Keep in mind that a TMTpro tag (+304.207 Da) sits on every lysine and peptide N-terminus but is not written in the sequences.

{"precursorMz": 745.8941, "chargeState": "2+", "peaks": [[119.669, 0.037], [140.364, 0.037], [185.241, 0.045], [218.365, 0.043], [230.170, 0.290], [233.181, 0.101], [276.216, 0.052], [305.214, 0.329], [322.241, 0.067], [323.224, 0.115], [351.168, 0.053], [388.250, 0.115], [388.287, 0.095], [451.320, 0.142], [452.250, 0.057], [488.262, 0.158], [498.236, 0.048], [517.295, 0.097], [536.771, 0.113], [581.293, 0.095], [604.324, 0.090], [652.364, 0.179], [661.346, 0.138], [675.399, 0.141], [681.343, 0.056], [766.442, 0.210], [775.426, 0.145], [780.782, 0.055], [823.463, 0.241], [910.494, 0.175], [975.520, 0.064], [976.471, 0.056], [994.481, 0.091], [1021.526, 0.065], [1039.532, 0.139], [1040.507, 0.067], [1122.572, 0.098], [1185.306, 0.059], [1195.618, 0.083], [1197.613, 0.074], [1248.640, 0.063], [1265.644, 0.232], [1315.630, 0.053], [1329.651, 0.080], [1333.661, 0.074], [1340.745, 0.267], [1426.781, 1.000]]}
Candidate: M(+15.99)ESGPW(+31.99)K
Posterior probability: 90%
Molecular formula: C53[13C]14H105N11[15N]4O20S | Mass error: +0.3 ppm | Backbone bonds with an ion: 5 of 6 | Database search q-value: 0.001 | Organism: Mus musculus | Residues whose order the peaks leave open: P5-W6
Explained peaks:
mz,ion
305.214,intact tag
451.320,y1+
452.250,b1+
517.295,b2-CH4SO+
581.293,b2+
604.324,b3-CH4SO+
652.364,y2-NH3+
661.346,b4-CH4SO+
766.442,y3+
823.463,y4+
910.494,y5+
976.471,b6-CH4SO+
1021.526,y6-H2O+
1039.532,y6+

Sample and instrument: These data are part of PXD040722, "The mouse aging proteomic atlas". The sample was prepared from Mus musculus. The sample: strain: C57BL/6J; genotype: wild type; mixed in run: ages 6, 15, 24 and 30 months. Proteolysis was carried out with trypsin. These spectra were measured on Orbitrap Fusion Lumos.